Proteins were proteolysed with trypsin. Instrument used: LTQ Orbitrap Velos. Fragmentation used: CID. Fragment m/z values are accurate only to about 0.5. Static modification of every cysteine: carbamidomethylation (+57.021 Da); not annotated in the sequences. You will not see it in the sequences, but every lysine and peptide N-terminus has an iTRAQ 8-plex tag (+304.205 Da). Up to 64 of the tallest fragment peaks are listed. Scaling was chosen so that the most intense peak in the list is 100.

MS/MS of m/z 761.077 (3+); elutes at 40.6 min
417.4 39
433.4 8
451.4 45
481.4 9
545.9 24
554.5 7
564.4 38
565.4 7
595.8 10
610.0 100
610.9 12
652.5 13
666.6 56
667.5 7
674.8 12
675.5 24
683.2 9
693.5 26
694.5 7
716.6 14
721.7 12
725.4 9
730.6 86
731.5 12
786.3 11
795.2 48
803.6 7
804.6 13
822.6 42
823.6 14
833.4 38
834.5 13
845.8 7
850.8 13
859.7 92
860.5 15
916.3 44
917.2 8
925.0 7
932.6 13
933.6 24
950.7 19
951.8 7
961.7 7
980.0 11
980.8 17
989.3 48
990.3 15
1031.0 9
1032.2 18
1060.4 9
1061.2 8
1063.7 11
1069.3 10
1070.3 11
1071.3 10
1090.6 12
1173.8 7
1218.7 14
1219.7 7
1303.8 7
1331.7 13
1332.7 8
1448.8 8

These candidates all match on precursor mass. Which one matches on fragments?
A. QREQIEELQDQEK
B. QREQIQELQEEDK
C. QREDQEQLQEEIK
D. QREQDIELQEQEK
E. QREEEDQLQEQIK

C

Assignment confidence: 0.99
Annotation: 417.4: b4++, 433.4: b1 or y1-H2O, 451.4: y1, 481.4: b5++, 545.9: b6++, 564.4: y2, 565.4: y2 13C, 610.0: b7++, 666.6: b8++, 675.5: y3-H2O, 693.5: y3, 694.5: y3 13C, 725.4: y9++, 730.6: b9++, 795.2: b10++, 804.6: y4-H2O, 822.6: y4, 823.6: y4 13C, 833.4: b4, 834.5: b4 13C, 859.7: b11++, 916.3: b12++, 925.0: y12++, 932.6: y5-H2O, 933.6: y5-NH3 or a5, 950.7: y5, 951.8: y5 13C, 961.7: b5, 1063.7: y6, 1090.6: b6, 1173.8: y7-H2O, 1218.7: b7, 1219.7: b7 13C, 1331.7: b8, 1332.7: b8 13C, 1448.8: y9